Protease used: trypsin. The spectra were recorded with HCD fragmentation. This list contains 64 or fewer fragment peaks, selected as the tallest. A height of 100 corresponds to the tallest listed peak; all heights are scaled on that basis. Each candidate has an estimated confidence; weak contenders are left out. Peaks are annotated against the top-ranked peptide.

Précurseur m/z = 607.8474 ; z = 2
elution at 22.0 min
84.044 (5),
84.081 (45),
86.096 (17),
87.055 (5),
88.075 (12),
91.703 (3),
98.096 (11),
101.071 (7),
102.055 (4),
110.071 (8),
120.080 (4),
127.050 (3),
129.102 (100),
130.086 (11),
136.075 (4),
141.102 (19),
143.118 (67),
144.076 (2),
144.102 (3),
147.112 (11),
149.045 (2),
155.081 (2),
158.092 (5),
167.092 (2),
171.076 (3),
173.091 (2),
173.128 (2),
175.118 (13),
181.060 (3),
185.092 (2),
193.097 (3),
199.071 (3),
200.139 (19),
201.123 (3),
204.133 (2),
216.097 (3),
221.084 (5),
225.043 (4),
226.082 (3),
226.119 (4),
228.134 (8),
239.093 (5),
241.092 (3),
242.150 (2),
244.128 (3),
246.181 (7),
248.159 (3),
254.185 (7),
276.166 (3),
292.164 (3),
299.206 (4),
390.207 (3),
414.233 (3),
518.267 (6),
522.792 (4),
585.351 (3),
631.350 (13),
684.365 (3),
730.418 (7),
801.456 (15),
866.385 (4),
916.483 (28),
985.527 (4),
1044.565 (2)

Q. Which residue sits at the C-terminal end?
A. Arginine (R)

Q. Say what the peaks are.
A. 175.12: y1 +R, 276.17: y2 +T, 390.21: y3 +N, 518.27: y4 +Q, 631.35: y5 +I, 730.42: y6 +V, 801.46: y7 +A, 916.48: y8 +D, 522.79: y9²⁺ +K, 299.21: b2 +(+57.02)-LK, 414.23: b3 +D, 158.09: y1-NH3, 143.12: a1, 84.04: immonium Q-NH3, 84.08: immonium K-NH3, 86.10: immonium L/I, 87.06: immonium N, 101.07: immonium Q

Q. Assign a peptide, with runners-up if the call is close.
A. (+57.02)-LKDAVIQNTR
Posterior probability: 90%

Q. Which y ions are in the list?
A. y1, y2, y3, y4, y5, y6, y7, y8 and y9.

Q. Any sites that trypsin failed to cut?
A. Missed after K2; count 1.

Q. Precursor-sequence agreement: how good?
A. Computed m/z 607.8462, giving +1.9 ppm error.